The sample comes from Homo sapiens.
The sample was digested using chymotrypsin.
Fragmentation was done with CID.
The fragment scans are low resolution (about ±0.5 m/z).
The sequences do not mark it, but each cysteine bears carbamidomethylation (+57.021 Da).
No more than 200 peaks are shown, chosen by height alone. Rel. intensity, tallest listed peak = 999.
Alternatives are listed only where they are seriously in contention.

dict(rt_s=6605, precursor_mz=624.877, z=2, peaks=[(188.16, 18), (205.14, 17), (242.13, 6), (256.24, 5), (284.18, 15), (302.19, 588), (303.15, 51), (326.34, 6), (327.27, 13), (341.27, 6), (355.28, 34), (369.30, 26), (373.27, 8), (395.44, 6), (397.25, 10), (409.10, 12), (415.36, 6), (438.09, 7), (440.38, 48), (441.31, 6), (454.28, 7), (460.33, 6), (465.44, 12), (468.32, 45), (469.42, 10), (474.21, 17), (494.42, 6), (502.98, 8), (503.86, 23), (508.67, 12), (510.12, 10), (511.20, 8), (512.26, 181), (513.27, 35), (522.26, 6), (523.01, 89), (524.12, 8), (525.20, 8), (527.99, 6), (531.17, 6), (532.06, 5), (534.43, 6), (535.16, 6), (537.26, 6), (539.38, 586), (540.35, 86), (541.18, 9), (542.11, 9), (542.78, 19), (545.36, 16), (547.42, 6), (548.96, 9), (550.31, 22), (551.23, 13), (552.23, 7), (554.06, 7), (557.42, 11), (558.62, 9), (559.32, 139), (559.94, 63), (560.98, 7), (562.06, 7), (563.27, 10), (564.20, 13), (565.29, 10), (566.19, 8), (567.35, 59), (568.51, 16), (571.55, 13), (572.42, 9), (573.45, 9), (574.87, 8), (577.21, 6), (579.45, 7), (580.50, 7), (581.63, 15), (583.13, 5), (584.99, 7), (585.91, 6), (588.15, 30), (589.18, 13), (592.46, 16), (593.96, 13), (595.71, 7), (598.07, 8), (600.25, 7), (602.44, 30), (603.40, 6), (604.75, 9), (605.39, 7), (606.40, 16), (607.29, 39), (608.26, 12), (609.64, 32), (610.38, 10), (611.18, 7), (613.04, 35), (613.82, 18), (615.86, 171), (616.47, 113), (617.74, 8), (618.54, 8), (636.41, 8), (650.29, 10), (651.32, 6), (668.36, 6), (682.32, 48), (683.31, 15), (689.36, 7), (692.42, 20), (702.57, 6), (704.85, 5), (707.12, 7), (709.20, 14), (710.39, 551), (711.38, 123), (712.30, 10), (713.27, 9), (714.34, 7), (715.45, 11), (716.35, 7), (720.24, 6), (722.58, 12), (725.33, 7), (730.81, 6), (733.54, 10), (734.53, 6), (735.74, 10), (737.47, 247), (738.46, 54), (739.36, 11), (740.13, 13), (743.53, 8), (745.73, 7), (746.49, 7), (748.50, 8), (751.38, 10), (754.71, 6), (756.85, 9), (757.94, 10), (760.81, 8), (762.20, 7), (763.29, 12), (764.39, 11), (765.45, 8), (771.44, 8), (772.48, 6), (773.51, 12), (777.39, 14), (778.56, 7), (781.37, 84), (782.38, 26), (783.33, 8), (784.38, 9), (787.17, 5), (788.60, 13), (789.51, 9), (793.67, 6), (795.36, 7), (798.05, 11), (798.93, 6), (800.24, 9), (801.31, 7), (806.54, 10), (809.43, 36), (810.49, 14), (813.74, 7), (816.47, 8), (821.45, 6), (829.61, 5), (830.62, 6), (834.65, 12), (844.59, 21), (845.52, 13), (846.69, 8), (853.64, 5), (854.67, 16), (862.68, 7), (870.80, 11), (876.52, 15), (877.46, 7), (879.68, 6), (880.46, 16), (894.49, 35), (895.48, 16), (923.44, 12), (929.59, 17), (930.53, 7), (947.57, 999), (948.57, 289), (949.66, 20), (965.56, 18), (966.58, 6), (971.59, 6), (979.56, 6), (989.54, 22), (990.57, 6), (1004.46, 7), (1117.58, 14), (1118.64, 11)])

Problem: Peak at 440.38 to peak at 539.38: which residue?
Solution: The residue matching the gap of 99.00 is valine (V), residue mass 99.07.

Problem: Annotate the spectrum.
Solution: 302.19 (y2); 369.30 (b3); 440.38 (b4); 441.31 (b4 isotope); 512.26 (y4); 513.27 (y4 isotope); 523.01 (b10²⁺); 539.38 (b5); 540.35 (b5 isotope); 615.86 (p-H2O²⁺); 710.39 (y6); 711.38 (y6 isotope); 737.47 (b7); 738.46 (b7 isotope); 809.43 (y7); 810.49 (y7 isotope); 947.57 (b9); 948.57 (b9 isotope)

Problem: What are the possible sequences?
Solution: RIVAVPTPLPW
Reliability: 99%

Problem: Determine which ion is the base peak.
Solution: Peak m/z 947.57 -> b9: the first 9 residues (RIVAVPTPL), charge 1+.